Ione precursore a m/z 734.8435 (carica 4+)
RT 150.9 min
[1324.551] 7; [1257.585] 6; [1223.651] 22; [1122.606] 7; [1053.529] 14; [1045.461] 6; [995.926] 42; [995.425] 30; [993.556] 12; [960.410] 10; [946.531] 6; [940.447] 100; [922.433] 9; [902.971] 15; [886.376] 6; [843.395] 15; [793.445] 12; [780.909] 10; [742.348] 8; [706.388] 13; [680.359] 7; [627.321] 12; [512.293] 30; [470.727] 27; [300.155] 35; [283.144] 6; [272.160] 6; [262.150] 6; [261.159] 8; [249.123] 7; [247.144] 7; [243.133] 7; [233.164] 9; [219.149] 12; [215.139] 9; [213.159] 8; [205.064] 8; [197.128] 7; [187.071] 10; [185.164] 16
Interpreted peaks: y2 (262.150), y4 (512.293), y5 (627.321), y6 (742.348), y7 (843.395), y8 (940.447), y8++ (470.727), y9 (1053.529), y11 (1257.585), b3 (300.155), y8-H2O (922.433), a3 (272.160), internal GE (187.071), internal GM[Oxidation] (205.064), internal EL-CO (215.139), internal LF-CO (233.164), internal EL (243.133), internal LF (261.159)
Ranked matches:
1. LGELFEETDRTWMAGM[Oxidation]LPTDDHLSR (0.70)
2. LGELFEETDRTWM[Oxidation]AGMLPTDDHLSR (0.20)
The doubt is over which residue is modified.
Probable co-eluting peptide: VFTESLLAEYGIK/2 at m/z 735.40, with b2 (247.144), y6 (680.359), y7 (793.445), y9 (993.556), y10 (1122.606), y11 (1223.651)

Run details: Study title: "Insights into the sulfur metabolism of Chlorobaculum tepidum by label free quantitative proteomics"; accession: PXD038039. The sample was prepared from Chlorobaculum tepidum TLS. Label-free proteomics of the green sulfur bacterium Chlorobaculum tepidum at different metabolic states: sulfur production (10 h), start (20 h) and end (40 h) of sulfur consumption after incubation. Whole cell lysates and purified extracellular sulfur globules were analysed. Sample conditions: material: whole cell lysate; time: 20 hours post incubation. The digestion used trypsin. Dissociation method: HCD.